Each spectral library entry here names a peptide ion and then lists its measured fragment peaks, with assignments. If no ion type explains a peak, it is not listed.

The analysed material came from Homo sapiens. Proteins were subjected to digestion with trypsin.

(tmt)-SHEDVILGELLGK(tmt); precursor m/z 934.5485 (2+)
1209.6217, 0.08 (b9+)
1071.6929, 0.10 (y8+)
958.6133, 0.33 (y7+)
910.4901, 0.13 (b6+)
845.5270, 0.25 (y6+)
797.3962, 0.40 (b5+)
698.3312, 0.93 (b4+)
659.4631, 0.31 (y4+)
583.3087, 0.08 (b3+)
555.3068, 0.09 (a3+)
546.3810, 0.09 (y3+)
454.2611, 0.13 (b2+)
433.2993, 0.64 (y2+)
426.2672, 0.08 (a2+)
376.2762, 0.32 (y1+)
317.2017, 0.39 (b1+)
230.1702, 1.00 (whole tag)
Estimated probability: 99%

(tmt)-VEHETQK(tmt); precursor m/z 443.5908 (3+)
734.4249, 0.06 (y4+)
724.3826, 0.03 (b4+)
716.4167, 0.05 (y4-H2O+)
605.3829, 0.20 (y3+)
595.3398, 0.24 (b3+)
587.3700, 0.03 (y3-H2O+)
567.3447, 0.13 (a3+)
504.3347, 0.24 (y2+)
487.3073, 0.16 (y2-NH3+)
486.3260, 0.04 (y2-H2O+)
458.2815, 0.96 (b2+)
430.2863, 0.15 (a2+)
376.2760, 0.37 (y1+)
362.6961, 0.04 (b4++)
329.2387, 0.21 (b1+)
301.2439, 0.11 (a1+)
298.1745, 0.13 (b3++)
267.1086, 0.05 (int(EH))
249.0983, 0.03 (int(EH-H2O))
230.1701, 0.47 (whole tag)
110.0716, 1.00 (immonium H)
102.0553, 0.19 (immonium E)
101.0715, 0.05 (immonium Q)
Estimated probability: 99%